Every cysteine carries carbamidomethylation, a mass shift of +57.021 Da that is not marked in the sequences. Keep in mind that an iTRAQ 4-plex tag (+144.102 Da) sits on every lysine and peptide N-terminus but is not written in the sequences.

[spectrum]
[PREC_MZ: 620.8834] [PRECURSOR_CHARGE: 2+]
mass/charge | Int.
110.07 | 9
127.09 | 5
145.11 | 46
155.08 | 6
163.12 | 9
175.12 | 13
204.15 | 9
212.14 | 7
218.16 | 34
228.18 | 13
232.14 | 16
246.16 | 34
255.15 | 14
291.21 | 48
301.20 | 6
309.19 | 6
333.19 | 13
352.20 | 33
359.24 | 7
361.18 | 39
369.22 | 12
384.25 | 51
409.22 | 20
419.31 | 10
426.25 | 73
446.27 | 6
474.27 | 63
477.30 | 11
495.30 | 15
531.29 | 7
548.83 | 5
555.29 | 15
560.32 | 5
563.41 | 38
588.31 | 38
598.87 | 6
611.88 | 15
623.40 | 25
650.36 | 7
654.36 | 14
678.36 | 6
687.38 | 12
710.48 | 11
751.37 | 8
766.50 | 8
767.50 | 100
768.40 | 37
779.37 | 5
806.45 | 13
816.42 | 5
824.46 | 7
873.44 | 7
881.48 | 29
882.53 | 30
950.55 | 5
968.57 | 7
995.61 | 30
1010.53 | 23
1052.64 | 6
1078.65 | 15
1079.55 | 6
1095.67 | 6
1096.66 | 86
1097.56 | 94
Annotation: 291.21 = y1 +K, 563.41 = y2 +K, 710.48 = y3 +F, 767.50 = y4 +G, 384.25 = y4 2+, 882.53 = y5 +D, 995.61 = y6 +L, 246.16 = b1 +T, 359.24 = b2 +L, 474.27 = b3 +D, 531.29 = b4 +G, 678.36 = b5 +F, 950.55 = b6 +K, 218.16 = a1, 446.27 = a3, 650.36 = a5, 611.88 = parent-H2O 2+, 477.30 = internal-GFK, 145.11 = cleaved tag
Best match: TLDGFKK, 99%
Formula: C49[13C]9H97N12[15N]3O14; Error: -2.4 ppm; Backbone bonds with an ion: 6 of 6; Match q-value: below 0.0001; Source protein: Protein disulfide-isomerase (P4hb, P09103); Residues: 464-470; Protein's organism: Mus musculus; Neutral mass: 1239.752 Da; Order taken from the database: none

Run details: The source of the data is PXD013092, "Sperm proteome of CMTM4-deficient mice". Organism(s): Mus musculus. Sample conditions: material: sperm; itraq mix: Cmtm4 knockout and wild type. Protein cleavage by trypsin. The instrument used was Q Exactive.